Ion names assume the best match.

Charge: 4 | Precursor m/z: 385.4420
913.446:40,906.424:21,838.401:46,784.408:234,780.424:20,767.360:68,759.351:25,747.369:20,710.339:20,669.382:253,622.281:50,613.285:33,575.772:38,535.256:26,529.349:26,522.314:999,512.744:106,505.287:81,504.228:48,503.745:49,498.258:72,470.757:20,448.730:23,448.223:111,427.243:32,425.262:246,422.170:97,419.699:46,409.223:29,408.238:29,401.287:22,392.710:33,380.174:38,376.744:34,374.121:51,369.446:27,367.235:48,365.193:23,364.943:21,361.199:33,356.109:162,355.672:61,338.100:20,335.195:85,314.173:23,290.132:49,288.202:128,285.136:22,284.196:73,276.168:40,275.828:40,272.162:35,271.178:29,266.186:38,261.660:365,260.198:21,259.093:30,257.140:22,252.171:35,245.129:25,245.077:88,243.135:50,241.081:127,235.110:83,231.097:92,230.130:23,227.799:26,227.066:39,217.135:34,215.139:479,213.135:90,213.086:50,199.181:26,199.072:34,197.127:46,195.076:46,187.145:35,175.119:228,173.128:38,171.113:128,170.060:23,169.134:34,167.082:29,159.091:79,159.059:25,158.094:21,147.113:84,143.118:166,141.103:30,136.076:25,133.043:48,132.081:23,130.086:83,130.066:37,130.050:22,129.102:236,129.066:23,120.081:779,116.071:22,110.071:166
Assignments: imm(F) = 120.081, y1-H2O = 129.102, imm(H) = 110.071, y3 = 422.170, y1 = 147.113, y1-NH3 = 130.086, y5 = 622.281, imm(C(cam)) = 133.043, b2-CH4SO = 197.127, y6^2 = 380.174, y9^2 = 575.772, precursor-CH4SO^4 = 369.446, y4 = 535.256, y6 = 759.351, y7 = 906.424, b6 = 780.424
Call: M(ox)IKPFFHSLC(cam)DK, probability 99%
PTMs: oxidation on M1 and carbamidomethylation on C10
Share of listed intensity explained: 22%
Cleavages seen: 7 of 11
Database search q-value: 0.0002
Taxon: Mus musculus
Precursor neutral mass: 1537.739 Da
Order not shown by the fragments: M1-K3, P4-F5, C10-D11
Probably mixed in: MWAGPDHWR (3+, m/z 385.84): y1 = 175.119, y2 = 361.199, y3 = 498.258, y4 = 613.285, y5 = 710.339, y6 = 767.360, y7 = 838.401

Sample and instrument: The sample is from Mus musculus. Protein digestion was performed with trypsin. Mass spectrometer Orbitrap Exploris 480, fragmentation HCD.